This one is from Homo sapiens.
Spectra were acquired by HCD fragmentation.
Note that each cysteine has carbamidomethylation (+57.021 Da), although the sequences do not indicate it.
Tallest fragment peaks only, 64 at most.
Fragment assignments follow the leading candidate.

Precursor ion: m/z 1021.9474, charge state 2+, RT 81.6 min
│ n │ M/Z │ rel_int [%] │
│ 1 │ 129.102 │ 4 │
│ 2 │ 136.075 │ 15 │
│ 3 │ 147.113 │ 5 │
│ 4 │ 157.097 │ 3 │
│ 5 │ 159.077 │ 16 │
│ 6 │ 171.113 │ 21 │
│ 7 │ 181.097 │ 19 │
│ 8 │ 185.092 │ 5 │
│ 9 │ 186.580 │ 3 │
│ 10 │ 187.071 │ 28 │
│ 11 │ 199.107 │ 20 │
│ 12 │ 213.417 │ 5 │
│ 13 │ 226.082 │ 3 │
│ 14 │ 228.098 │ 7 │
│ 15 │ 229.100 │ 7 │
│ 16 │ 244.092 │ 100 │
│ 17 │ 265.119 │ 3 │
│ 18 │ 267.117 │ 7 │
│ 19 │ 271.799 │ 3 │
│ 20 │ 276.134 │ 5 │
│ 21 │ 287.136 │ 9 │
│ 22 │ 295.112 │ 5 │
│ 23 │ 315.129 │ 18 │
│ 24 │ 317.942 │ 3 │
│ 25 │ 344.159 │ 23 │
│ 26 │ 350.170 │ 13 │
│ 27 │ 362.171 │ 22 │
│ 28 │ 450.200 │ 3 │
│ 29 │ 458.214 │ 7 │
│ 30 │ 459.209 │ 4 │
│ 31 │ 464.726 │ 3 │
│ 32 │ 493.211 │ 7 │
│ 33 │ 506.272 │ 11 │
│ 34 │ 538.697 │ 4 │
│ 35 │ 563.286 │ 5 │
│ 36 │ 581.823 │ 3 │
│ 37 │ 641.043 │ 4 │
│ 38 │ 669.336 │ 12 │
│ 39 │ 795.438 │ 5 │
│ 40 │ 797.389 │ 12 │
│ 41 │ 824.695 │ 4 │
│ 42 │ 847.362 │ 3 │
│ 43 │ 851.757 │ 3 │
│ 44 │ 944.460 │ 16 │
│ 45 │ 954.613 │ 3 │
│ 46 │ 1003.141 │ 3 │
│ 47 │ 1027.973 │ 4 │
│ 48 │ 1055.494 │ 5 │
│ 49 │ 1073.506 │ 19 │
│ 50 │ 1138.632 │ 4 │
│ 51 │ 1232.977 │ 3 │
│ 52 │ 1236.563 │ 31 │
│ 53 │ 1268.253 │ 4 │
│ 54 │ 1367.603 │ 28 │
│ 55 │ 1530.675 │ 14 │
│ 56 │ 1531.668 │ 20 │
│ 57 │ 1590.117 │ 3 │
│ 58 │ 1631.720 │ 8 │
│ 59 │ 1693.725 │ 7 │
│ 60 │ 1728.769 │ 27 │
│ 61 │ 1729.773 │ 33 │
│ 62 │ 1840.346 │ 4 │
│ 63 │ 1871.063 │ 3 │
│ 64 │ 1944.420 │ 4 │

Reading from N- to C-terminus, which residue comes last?
Phenylalanine, i.e. F.

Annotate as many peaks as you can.
350.170: y3 +PSF
506.272: y4 +R
669.336: y5 +Y
797.389: y6 +Q
944.460: y7 +F
1073.506: y8 +E
1236.563: y9 +Y
1367.603: y10 +M
1530.675: y11 +Y
1631.720: y12 +T
1728.769: y13 +P
187.071: b2 +DA
244.092: b3 +G
315.129: b4 +A
1693.725: b14
847.362: b14 2+
1055.494: y8-H2O
226.082: b3-H2O
159.077: a2
287.136: a4
157.097: internal PS-CO
171.113: internal PT-CO
181.097: internal PT-H2O
185.092: internal PS
199.107: internal PT
265.119: internal TY
267.117: internal YM-CO
276.134: internal FQ
295.112: internal YM
344.159: internal PTY-H2O
362.171: internal PTY
493.211: internal PTYM
136.075: imm. Y
1531.668: y11 isotope
1729.773: y13 isotope

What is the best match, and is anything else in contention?
DAGAPTYMYEFQYRPSF (confidence 0.99)